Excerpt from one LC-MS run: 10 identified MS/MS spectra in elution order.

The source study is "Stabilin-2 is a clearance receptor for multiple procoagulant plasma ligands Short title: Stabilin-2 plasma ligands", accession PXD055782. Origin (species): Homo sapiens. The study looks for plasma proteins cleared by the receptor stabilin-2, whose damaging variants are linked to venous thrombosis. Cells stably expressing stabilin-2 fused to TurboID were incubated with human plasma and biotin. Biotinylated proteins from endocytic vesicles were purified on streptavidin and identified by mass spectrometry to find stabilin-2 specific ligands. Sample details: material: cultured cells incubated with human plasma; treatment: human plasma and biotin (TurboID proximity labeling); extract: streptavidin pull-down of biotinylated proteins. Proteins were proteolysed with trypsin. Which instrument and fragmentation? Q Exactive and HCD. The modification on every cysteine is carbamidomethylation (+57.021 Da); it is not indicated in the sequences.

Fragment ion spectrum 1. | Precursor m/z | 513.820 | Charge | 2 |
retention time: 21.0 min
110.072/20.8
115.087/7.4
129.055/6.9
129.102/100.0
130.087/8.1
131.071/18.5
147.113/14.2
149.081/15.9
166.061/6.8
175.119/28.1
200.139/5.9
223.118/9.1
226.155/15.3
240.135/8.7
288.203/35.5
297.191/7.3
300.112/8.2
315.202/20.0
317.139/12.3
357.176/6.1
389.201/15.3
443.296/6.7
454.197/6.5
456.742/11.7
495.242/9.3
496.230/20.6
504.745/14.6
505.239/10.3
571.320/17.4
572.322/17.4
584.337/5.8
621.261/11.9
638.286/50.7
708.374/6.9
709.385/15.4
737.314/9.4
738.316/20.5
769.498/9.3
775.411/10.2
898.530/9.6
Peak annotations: y1 +K 147.113, y3 +PA 315.202, y4 +K 443.296, y7 +NIV 769.498, y8 +E 898.530, b5 584.337, y1-H2O 129.102, y1-NH3 130.087, y2-H2O 200.139, y3-H2O 297.191, b2-H2O 240.135
Leading candidate: KENIVKPAK, probability 0.90
Monoisotopic mass: 1025.6233 Da

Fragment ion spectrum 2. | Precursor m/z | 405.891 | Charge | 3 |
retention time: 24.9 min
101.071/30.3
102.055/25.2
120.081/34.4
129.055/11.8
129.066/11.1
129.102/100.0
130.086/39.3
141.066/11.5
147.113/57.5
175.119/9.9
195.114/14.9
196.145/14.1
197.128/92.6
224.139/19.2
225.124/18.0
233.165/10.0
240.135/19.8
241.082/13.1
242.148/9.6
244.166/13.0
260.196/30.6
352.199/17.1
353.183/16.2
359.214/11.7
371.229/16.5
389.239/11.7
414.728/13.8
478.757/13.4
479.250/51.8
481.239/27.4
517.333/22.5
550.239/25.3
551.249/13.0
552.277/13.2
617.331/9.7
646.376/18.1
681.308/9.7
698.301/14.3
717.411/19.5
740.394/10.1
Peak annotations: y1 +K 147.113, y2 +L 260.196, y3 +E 389.239, y4 +K 517.333, y5 +E 646.376, y6 +A 717.411, y6^2+ 359.214, b2 +QL 242.148, y1-H2O 129.102, y1-NH3 130.086, y3-H2O 371.229, y7-H2O^2+ 414.728, y8-H2O^2+ 478.757, y8-NH3^2+ 479.250, b2-H2O 224.139, b2-NH3 225.124, b3-H2O 352.199, b3-NH3 353.183, b4-H2O 481.239, b5-H2O 552.277, a1 101.071, imm E 102.055
Leading candidate: QLQEAEKELK, probability 0.99
Monoisotopic mass: 1214.6507 Da

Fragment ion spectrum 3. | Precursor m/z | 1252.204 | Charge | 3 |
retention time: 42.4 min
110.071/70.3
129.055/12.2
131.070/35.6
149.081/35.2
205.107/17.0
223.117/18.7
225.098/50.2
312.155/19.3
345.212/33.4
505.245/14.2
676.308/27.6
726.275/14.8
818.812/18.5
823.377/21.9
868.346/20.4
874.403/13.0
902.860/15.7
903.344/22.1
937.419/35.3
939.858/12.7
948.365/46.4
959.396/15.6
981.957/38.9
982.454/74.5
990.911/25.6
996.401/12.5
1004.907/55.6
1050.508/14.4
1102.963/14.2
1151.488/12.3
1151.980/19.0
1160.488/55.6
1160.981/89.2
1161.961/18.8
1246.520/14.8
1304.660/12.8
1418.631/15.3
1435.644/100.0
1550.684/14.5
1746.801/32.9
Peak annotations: y3 +PTK 345.212, y4 +C 505.245, y6 +GN 676.308, y7 +F 823.377, y8 +N 937.419, y9 +I 1050.508, y12 +PCQ 1435.644, y13 +D 1550.684, y15 +PV 1746.801, b2 +HS 225.098, b12^2+ 726.275, b14^2+ +GQ 818.812, b15^2+ +V 868.346, b16^2+ +C 948.365, b17^2+ +L 1004.907, b19^2+ +PV 1102.963, b20^2+ +D 1160.488, y12-NH3 1418.631, b16-NH3^2+ 939.858, b17-NH3^2+ 996.401, b20-H2O^2+ 1151.488, b20-NH3^2+ 1151.980, prec-NH3^3+ 1246.520, PVD internal 312.155, imm H 110.071, b20^2+ isotope 1160.981
Leading candidate: HSCTCQEGYRGDGQVCLPVDPCQINFGNCPTK, probability 0.90
Monoisotopic mass: 3753.5851 Da

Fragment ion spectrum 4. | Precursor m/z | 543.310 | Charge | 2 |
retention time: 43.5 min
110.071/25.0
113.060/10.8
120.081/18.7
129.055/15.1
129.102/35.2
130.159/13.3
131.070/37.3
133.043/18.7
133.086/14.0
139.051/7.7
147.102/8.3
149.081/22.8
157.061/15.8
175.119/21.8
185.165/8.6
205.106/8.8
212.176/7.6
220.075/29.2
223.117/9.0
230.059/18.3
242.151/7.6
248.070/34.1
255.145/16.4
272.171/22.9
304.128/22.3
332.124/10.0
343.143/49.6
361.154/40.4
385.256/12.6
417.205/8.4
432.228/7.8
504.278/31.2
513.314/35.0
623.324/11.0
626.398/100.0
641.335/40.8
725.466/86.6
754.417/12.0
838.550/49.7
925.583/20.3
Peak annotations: y1 +R 175.119, y2 +P 272.171, y3 +I 385.256, y4 +Q 513.314, y5 +I 626.398, y6 +V 725.466, y7 +L 838.550, y8 +S 925.583, b2 +CS 248.070, b3 +L 361.154, y2-NH3 255.145, b2-H2O 230.059, b3-H2O 343.143, a1 133.043, a2 220.075, IQ internal 242.151
Leading candidate: CSLVIQIPR, probability 0.99
Monoisotopic mass: 1084.6063 Da

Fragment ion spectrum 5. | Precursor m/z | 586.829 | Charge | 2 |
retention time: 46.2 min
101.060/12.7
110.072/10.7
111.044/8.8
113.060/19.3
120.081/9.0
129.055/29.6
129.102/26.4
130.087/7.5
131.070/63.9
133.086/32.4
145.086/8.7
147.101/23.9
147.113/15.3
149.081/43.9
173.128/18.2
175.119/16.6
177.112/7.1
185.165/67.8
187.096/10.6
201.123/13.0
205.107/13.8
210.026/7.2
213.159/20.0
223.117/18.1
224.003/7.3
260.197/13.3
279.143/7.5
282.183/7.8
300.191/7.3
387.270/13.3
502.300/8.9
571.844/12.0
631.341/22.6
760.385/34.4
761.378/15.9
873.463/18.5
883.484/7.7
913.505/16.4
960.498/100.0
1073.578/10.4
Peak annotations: y1 +R 175.119, y3 +VL 387.270, y4 +D 502.300, y5 +E 631.341, y6 +E 760.385, y7 +L 873.463, y8 +S 960.498, y9 +L 1073.578, b2 +VL 213.159, b3 +S 300.191, b3-H2O 282.183, a2 185.165, LS-CO internal 173.128, LS internal 201.123
Leading candidate: VLSLEEDVLR, probability 0.99
Monoisotopic mass: 1171.6449 Da

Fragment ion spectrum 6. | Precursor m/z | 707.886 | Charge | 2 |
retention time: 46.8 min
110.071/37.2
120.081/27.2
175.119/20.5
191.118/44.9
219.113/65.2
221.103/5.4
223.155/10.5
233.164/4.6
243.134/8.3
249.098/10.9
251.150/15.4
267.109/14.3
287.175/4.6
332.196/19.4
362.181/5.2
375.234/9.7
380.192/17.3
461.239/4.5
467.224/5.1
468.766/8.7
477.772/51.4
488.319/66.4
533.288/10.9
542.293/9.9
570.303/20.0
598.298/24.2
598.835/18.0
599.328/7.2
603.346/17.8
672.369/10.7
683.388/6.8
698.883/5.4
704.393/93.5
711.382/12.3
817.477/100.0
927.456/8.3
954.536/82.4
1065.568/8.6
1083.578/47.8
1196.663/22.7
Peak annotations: y1 +R 175.119, y3 +SI 375.234, y4 +L 488.319, y5 +D 603.346, y6 +T 704.393, y7 +L 817.477, y8 +H 954.536, y8^2+ 477.772, y9 +E 1083.578, y9^2+ 542.293, y10 +L 1196.663, y10^2+ 598.835, y11^2+ +F 672.369, b2 +AF 219.113, b3 +L 332.196, b4 +E 461.239, b5 +H 598.298, b6 +L 711.382, b8 +TD 927.456, y8-H2O^2+ 468.766, y9-H2O 1065.568, y9-H2O^2+ 533.288, a2 191.118, a5 570.303, a6 683.388, prec-H2O^2+ 698.883, HL-CO internal 223.155, LE internal 243.134, EH-H2O internal 249.098, HL internal 251.150, EH internal 267.109, LEH-H2O internal 362.181, LEH internal 380.192, HLTD internal 467.224, imm H 110.071, imm F 120.081
Leading candidate: AFLEHLTDLSIR, probability 0.99
Monoisotopic mass: 1413.7616 Da

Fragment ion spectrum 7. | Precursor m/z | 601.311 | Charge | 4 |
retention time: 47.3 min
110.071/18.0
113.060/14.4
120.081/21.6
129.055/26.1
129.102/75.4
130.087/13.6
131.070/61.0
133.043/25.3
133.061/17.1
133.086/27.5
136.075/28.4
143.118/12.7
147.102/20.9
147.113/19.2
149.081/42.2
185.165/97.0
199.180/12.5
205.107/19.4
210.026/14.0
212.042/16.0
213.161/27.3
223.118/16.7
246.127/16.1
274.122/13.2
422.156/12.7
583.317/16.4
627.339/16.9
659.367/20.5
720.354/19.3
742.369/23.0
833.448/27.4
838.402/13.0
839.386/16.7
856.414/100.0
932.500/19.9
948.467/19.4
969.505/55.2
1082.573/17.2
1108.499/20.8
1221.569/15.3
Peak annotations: y1 +K 147.113, y5 627.339, y6 +D 742.369, y7 +N 856.414, y8 +I 969.505, y9 +L 1082.573, b2 +VL 213.161, b8 932.500, y1-H2O 129.102, y1-NH3 130.087, y7-H2O 838.402, y7-NH3 839.386, a2 185.165, CL-CO internal 246.127, CL internal 274.122, YEE internal 422.156, imm H 110.071, imm C(cam) 133.043, imm Y 136.075
Leading candidate: VLGLKYEEIDCLINDEHTIK, probability 0.90
Monoisotopic mass: 2401.2199 Da

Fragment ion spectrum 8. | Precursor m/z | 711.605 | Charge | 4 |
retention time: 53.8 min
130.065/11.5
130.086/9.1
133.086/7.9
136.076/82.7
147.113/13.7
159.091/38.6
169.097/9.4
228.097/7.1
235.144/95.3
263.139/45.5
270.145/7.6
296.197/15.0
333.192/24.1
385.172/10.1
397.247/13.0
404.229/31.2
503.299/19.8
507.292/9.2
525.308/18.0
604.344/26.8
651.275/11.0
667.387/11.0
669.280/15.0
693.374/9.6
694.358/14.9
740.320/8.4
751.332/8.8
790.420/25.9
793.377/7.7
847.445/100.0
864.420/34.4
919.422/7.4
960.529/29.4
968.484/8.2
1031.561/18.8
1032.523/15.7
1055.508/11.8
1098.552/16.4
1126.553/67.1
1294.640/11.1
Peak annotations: y1 +K 147.113, y2 +W 333.192, y3 +A 404.229, y4 +V 503.299, y5 +T 604.344, y6 +W 790.420, y7 +G 847.445, y8 +L 960.529, y9 +A 1031.561, b2 +YV 263.139, b8 968.484, b9 +S 1055.508, b10 +A 1126.553, b12 +PA 1294.640, y1-NH3 130.086, a2 235.144, a10 1098.552, AP internal 169.097, PAT internal 270.145, PATD internal 385.172, imm Y 136.076, imm W 159.091
Leading candidate: YVLTGRYDSAPATDGSGTALGWTVAWK, probability 0.99
Monoisotopic mass: 2842.3926 Da

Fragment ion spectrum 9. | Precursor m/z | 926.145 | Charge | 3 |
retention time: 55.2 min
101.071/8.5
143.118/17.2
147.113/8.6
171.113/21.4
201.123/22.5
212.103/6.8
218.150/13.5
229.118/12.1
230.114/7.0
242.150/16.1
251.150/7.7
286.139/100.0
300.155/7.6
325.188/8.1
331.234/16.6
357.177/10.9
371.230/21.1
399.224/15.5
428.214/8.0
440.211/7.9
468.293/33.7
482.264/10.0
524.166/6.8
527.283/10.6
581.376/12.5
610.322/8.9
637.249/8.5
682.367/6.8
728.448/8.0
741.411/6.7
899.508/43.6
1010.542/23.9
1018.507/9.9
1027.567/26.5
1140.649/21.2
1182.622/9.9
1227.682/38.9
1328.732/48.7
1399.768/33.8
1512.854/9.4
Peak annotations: y1 +K 147.113, y2 +A 218.150, y3 +L 331.234, y4 +H 468.293, y5 +L 581.376, y6 +F 728.448, y8 +GN 899.508, y9 +Q 1027.567, y10 +L 1140.649, y11 +S 1227.682, y12 +T 1328.732, y13 +A 1399.768, y14 +L 1512.854, y19^2+ 1018.507, b2 +VA 171.113, b3 +D 286.139, b4 +L 399.224, b5 +Q 527.283, b7 +TL 741.411, y2-NH3 201.123, y9-NH3 1010.542, b6-H2O 610.322, a2 143.118, a4 371.230, QT-H2O internal 212.103, DL internal 229.118, QT internal 230.114, LQ internal 242.150, LH internal 251.150, ADL internal 300.155, DLQ internal 357.177, ADLQ internal 428.214, imm Q 101.071
Leading candidate: VADLQTLSSSDM(+15.99)LATSLQGNFLHLAK, probability 0.99
Monoisotopic mass: 2775.4113 Da

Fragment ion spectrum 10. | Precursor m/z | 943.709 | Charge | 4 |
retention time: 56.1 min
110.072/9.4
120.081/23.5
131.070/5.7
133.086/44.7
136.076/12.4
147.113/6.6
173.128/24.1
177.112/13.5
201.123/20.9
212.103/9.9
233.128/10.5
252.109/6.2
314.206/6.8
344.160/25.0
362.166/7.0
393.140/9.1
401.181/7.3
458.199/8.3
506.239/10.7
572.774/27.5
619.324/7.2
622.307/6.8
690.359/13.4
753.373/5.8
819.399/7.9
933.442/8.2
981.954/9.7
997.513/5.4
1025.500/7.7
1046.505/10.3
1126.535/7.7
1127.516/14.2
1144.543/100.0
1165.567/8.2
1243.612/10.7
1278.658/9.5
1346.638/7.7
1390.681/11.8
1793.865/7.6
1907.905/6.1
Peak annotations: y1 +K 147.113, y4 +NNM 506.239, y5 +L 619.324, y6 +A 690.359, y7 +E 819.399, y8 +N 933.442, y10 +PN 1144.543, y10^2+ 572.774, y11 +V 1243.612, y11^2+ 622.307, y12 +F 1390.681, b2 +SL 201.123, b3 +L 314.206, b11 1165.567, b12 +L 1278.658, b17 1793.865, b19 +GG 1907.905, y10-H2O 1126.535, y10-NH3 1127.516, a2 173.128, PN internal 212.103, imm H 110.072, imm F 120.081, imm Y 136.076
Leading candidate: SLLEETNLGHALDEDGVGGPYTIFVPNNEALNNMK, probability 0.90
Monoisotopic mass: 3770.8098 Da